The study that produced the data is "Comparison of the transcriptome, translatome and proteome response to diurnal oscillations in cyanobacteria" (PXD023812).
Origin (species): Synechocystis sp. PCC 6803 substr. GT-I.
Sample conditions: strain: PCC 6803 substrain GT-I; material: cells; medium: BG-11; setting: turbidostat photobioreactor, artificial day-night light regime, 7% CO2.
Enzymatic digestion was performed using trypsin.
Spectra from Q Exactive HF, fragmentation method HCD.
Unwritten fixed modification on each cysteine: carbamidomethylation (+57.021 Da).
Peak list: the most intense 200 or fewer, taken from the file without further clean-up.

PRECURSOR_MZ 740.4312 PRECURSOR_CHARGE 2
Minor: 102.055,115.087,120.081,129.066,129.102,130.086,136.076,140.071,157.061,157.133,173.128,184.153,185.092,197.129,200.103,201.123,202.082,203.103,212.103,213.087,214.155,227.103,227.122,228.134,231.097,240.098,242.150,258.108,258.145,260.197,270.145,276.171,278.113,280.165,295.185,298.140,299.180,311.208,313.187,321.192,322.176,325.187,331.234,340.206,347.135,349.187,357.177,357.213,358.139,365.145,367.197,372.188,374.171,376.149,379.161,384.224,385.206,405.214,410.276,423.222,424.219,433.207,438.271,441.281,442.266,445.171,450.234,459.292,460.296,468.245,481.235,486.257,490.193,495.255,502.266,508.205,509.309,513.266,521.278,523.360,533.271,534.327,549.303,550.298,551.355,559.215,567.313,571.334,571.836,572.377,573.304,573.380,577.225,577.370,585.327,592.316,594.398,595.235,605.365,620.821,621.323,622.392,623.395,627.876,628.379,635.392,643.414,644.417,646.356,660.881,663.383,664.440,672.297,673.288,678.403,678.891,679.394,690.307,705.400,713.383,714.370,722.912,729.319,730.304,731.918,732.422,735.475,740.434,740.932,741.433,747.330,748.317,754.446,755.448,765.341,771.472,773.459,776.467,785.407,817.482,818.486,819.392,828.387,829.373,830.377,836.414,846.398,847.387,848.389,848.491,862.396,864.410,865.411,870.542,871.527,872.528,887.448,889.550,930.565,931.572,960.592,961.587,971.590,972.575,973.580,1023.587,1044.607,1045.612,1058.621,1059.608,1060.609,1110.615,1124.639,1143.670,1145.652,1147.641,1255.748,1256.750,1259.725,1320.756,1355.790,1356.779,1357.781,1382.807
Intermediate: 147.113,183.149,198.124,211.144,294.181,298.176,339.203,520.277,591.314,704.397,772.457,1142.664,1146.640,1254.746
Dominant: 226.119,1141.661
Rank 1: PQLPNLLLAPEFK, very high, 99%
PTMs: none | Formula: C71H114N16O18 | Calculated mass: 1478.8497 Da | Precursor mass error: -1.3 ppm | Intensity explained: 60% | Organism: Synechocystis sp. | Measured neutral mass: 1478.848 Da | Specificity: one end was not made by the enzyme
Peak labels:
- y(1)+, 147.113
- y(2)+, 294.181
- y(3)+, 423.222
- y(4)+, 520.277
- y(5)+, 591.314
- y(6)+, 704.397
- y(7)+, 817.482
- y(8)+, 930.565
- y(9)+, 1044.607
- y(10)+, 1141.661
- y(10)++, 571.334
- y(11)+, 1254.746
- y(11)++, 627.876
- y(12)+, 1382.807
- b(2)+, 226.119
- b(3)+, 339.203
- b(5)+, 550.298
- b(6)+, 663.383
- b(7)+, 776.467
- b(8)+, 889.550
- b(9)+, 960.592
- y(1)-H2O+, 129.102
- y(1)-NH3+, 130.086
- y(2)-H2O+, 276.171
- y(3)-H2O+, 405.214
- y(4)-H2O+, 502.266
- y(5)-H2O+, 573.304
- y(10)-NH3+, 1124.639
- b(3)-H2O+, 321.192
- b(3)-NH3+, 322.176
- b(5)-NH3+, 533.271
- b(6)-NH3+, 646.356
- a(2)+, 198.124
- a(3)+, 311.208
- a(6)+, 635.392
- prec-NH3++, 731.918
- prec++, 740.434
- internal LP-CO, 183.149
- internal LP, 211.144
- internal PN, 212.103
- internal QL-CO, 214.155
- internal PE, 227.103
- internal NL, 228.134
- internal QL, 242.150
- internal APE, 298.140
- internal LPN, 325.187
- internal PEF, 374.171
- internal LPNL, 438.271
- internal PNLLL, 551.355
- internal PNLLLA, 622.392
- imm(E), 102.055
- imm(F), 120.081
- internal LP-CO M+1, 184.153
- b(2)+ M+1, 227.122
- y(2)+ M+1, 295.185
- b(3)+ M+1, 340.206
- y(4)+ M+1, 521.278
- y(10)++ M+1, 571.836
- y(5)+ M+1, 592.316
- internal PNLLLA M+1, 623.395
- y(11)++ M+1, 628.379
- y(6)+ M+1, 705.400
- prec-NH3++ M+1, 732.422
- prec++ M+1, 740.932
- prec++ M+2, 741.433
- y(7)+ M+1, 818.486
- y(8)+ M+1, 931.572
- b(9)+ M+1, 961.587
- y(9)+ M+1, 1045.612
- y(10)+ M+1, 1142.664
- y(10)+ M+2, 1143.670
- y(11)+ M+1, 1255.748
- y(11)+ M+2, 1256.750